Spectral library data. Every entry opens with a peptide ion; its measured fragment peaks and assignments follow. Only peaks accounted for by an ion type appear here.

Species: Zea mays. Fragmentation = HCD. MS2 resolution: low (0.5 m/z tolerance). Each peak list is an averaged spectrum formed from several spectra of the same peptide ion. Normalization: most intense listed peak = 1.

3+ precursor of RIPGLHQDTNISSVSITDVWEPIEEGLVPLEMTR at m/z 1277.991
159.20:0.11 (imm(W));
175.20:0.21 (y1);
270.19:0.20 (b2);
537.44:0.16 (b5);
566.89:0.17 (b10²⁺);
623.56:0.25 (b11²⁺);
674.39:0.18 (b6);
710.55:0.14 (b13²⁺);
742.59:0.16 (y13²⁺);
746.46:0.98 (y6);
747.53:0.29 (y6 13C);
794.67:0.49 (b15-H2O²⁺);
803.50:0.26 (b15²⁺);
845.58:0.25 (y7);
917.51:0.20 (b8);
918.53:0.11 (b8 13C);
968.26:0.72 (b18²⁺);
1015.63:0.28 (y9);
1017.85:0.42 (b19²⁺);
1144.73:0.25 (y10);
1145.67:0.12 (y10 13C);
1175.38:0.43 (b21²⁺);
1245.72:0.19 (b11);
1273.76:0.21 (y11);
1274.74:0.11 (y11 13C);
1391.85:0.12 (a13);
1483.88:1.00 (y13);
1484.87:0.65 (y13 13C);
1612.95:0.19 (y14);
1614.02:0.14 (y14 13C)
Chance of being right: 0.99

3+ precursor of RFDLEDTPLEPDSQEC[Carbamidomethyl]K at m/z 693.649
147.17:0.24 (y1);
432.24:0.49 (y7²⁺);
487.74:0.31 (b8²⁺ or y8-H2O²⁺);
633.46:0.34 (a5 or y5-H2O);
651.43:0.36 (y5);
652.57:0.38 (y11²⁺);
661.51:0.29 (b5);
710.10:0.26 (y12²⁺);
766.57:0.30 (y6);
776.45:0.60 (b6);
777.47:0.23 (b6 13C);
859.48:0.52 (b7-H2O);
863.43:1.00 (y7);
864.45:0.31 (y7 13C);
877.49:0.63 (b7);
878.47:0.25 (b7 13C);
974.55:0.27 (b8);
975.55:0.21 (b8 13C);
992.51:0.19 (y8);
1087.71:0.21 (b9);
1216.64:0.21 (b10)
Chance of being right: 0.99